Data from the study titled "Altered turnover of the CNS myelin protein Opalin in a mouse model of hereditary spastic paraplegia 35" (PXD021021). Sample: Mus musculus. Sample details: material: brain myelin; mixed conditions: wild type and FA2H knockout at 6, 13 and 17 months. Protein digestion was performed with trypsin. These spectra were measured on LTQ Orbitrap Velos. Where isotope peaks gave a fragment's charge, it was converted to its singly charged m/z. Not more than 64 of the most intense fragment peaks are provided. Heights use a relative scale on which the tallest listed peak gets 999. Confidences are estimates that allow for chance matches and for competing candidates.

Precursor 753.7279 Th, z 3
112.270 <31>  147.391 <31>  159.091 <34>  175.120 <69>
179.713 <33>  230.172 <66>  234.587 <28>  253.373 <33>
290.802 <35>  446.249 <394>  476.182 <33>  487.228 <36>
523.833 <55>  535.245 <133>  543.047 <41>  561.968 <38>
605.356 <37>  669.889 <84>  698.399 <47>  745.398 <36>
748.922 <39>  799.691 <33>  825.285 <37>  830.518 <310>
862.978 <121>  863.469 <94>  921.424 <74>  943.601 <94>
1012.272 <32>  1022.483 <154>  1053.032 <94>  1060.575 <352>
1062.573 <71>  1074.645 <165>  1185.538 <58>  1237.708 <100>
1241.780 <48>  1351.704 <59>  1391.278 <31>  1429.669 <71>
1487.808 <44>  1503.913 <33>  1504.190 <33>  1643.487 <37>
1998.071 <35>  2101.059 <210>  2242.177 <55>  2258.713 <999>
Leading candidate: (tmt)-K(tmt)GADIMYTGTLDC(pam)WR, probability 99%
Monoisotopic mass: 2258.1593 Da | Precursor error: +1.1 ppm | Share of listed intensity explained: 34% | Bond coverage: 9 of 14 | Protein: ADP/ATP translocase 1 (Slc25a4, P48962) | Organism: Mus musculus | Observed mass: 2258.162 Da | Order not shown by the fragments: K1-D4, L11-D12, C13-W14
Fragment annotation:
112.270 <31> [n/a]  147.391 <31> [n/a]  159.091 <34> [imm W]  175.120 <69> [y1]
179.713 <33> [n/a]  230.172 <66> [intact tag]  234.587 <28> [n/a]  253.373 <33> [n/a]
290.802 <35> [n/a]  446.249 <394> [n/a]  476.182 <33> [n/a]  487.228 <36> [n/a]
523.833 <55> [n/a]  535.245 <133> [y3]  543.047 <41> [n/a]  561.968 <38> [n/a]
605.356 <37> [n/a]  669.889 <84> [b8^2]  698.399 <47> [b9^2]  745.398 <36> [n/a]
748.922 <39> [b10^2]  799.691 <33> [n/a]  825.285 <37> [n/a]  830.518 <310> [b4]
862.978 <121> [b12^2]  863.469 <94> [n/a]  921.424 <74> [y7]  943.601 <94> [b5]
1012.272 <32> [n/a]  1022.483 <154> [y8]  1053.032 <94> [n/a]  1060.575 <352> [n/a]
1062.573 <71> [n/a]  1074.645 <165> [b6]  1185.538 <58> [y9]  1237.708 <100> [b7]
1241.780 <48> [n/a]  1351.704 <59> [n/a]  1391.278 <31> [n/a]  1429.669 <71> [y11]
1487.808 <44> [n/a]  1503.913 <33> [n/a]  1504.190 <33> [n/a]  1643.487 <37> [n/a]
1998.071 <35> [n/a]  2101.059 <210> [n/a]  2242.177 <55> [n/a]  2258.713 <999> [n/a]